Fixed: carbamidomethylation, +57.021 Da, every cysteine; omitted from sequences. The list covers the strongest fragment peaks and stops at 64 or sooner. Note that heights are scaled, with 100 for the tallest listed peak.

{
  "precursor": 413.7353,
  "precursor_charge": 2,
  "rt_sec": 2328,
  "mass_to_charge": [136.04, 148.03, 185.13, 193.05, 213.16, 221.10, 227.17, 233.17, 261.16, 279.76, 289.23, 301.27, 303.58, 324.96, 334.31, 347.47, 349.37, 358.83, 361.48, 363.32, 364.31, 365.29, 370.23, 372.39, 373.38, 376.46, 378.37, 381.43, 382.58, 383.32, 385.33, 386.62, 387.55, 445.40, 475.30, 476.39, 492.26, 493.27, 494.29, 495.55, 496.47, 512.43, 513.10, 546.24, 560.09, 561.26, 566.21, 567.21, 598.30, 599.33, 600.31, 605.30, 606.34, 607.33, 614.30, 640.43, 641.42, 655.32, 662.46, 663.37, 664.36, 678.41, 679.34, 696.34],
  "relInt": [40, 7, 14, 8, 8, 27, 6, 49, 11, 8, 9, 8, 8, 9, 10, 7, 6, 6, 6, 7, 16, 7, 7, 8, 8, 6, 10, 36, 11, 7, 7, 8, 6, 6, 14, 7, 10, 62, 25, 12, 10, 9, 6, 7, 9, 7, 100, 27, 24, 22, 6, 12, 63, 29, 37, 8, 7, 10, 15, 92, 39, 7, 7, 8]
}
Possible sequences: {"YGIENVK[Label:2H(4)]": "95%"}
Modified residues: a SILAC label on K7
Calculated mass: 825.4534 Da
Explained intensity: 39%
Cleavages seen: 4 of 6
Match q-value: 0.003
Organism: Homo sapiens
Observed mass: 825.456 Da
Ion assignments: 193.05 = a2, 221.10 = b2, 233.17 = y2-NH3, 364.31 = y3, 475.30 = y4-H2O, 493.27 = y4, 494.29 = y4 isotope, 606.34 = y5, 607.33 = y5 isotope, 663.37 = y6, 664.36 = y6 isotope

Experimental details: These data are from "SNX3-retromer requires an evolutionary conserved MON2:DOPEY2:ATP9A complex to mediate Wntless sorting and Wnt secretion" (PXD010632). Organism: Homo sapiens. Experimental condition: strain: RPE-1; material: cell lysate; extract: GFP nanotrap immunoprecipitation; silac channels: GFP (light), GFP-SNX3 (medium), GFP-SNX12 (heavy). Peptides were generated by digestion with trypsin. The spectra come from LTQ Orbitrap Velos, and fragmentation was by CID. Fragments were measured at unit resolution, so match them within 0.5 m/z.